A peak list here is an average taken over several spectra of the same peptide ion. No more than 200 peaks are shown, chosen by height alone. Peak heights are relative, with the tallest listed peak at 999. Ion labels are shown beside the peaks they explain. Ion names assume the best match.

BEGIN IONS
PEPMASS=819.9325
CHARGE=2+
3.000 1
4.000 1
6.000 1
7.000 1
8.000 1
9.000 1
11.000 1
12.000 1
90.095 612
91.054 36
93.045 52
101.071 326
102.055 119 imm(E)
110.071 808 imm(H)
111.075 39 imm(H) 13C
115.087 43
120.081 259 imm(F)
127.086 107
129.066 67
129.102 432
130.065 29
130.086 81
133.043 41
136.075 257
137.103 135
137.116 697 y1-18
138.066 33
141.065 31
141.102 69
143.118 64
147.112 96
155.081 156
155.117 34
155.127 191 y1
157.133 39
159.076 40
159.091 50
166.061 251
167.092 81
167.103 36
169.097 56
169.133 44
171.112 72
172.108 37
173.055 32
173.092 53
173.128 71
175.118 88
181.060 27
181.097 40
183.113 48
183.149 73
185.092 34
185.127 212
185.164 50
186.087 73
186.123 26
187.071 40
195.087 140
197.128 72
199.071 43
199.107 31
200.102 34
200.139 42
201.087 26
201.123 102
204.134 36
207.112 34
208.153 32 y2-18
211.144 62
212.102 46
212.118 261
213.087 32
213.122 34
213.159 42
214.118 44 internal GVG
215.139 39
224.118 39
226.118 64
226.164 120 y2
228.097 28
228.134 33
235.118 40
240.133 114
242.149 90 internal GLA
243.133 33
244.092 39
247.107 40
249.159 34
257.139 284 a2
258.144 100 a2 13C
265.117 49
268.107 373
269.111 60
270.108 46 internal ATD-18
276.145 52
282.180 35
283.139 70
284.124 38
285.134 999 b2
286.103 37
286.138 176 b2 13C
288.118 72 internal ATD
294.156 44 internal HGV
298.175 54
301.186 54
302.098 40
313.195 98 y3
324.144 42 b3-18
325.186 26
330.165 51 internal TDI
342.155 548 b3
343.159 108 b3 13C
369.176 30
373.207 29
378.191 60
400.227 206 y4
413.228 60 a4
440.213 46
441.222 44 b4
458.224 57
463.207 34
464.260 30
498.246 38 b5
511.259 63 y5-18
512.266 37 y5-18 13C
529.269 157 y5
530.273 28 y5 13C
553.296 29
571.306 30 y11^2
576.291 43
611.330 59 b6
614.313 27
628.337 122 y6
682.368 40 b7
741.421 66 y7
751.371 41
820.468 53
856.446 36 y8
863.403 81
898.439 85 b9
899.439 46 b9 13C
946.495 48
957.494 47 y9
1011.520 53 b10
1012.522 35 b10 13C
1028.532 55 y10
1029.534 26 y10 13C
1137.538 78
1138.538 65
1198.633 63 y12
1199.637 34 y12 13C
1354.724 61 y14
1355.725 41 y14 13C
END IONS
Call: FHGVGLATDIVESSAK[+8.0142], probability 99%
Mods: a heavy SILAC label on K16
Theoretical neutral mass: 1637.8504 Da
Cleavages seen: 14 of 15
Protein's organism: Escherichia coli
Order taken from the database: F1-H2

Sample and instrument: The material is from Escherichia coli. How were the ions fragmented? By HCD.